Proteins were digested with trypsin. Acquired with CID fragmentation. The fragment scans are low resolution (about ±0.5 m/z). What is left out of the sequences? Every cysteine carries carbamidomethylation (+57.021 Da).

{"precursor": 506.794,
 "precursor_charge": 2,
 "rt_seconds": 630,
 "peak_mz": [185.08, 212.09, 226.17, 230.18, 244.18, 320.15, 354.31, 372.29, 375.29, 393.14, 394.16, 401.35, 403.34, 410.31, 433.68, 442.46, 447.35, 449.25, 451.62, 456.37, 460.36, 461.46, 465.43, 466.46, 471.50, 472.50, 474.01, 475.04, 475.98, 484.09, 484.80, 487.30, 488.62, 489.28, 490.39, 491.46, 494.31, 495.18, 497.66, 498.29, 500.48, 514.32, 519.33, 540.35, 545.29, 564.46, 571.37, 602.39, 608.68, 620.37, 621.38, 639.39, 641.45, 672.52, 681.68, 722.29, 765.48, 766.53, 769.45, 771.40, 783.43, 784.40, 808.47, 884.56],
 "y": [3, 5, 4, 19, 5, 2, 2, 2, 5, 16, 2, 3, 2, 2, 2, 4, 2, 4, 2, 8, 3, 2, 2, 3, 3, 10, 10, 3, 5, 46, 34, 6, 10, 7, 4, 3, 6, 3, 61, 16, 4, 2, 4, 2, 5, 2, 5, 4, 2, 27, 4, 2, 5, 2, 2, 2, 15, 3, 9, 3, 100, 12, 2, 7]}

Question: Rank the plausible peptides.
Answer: TKYTFKPK
Reliability: secure, 99%

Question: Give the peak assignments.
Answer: 212.09 = b2-18, 226.17 = y2-18, 230.18 = b2, 244.18 = y2, 354.31 = y3-18, 372.29 = y3, 375.29 = b3-18, 393.14 = b3, 394.16 = b3 isotope, 456.37 = y7(2+), 494.31 = b4, 497.66 = precursor-18(2+), 519.33 = y4, 602.39 = y5-18, 620.37 = y5, 621.38 = y5 isotope, 641.45 = b5, 765.48 = y6-18, 766.53 = y6-18 isotope, 769.45 = b6, 783.43 = y6, 784.40 = y6 isotope

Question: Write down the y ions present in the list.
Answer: y2, y3, y4, y5, y6 and y7.

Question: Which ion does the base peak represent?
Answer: The peak at m/z 783.43 is y6: the last 6 residues (YTFKPK), charge 1+.

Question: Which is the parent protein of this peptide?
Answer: UPF0637 protein NWMN_0972 (NWMN_0972, A6QFW2), residues 2 to 9.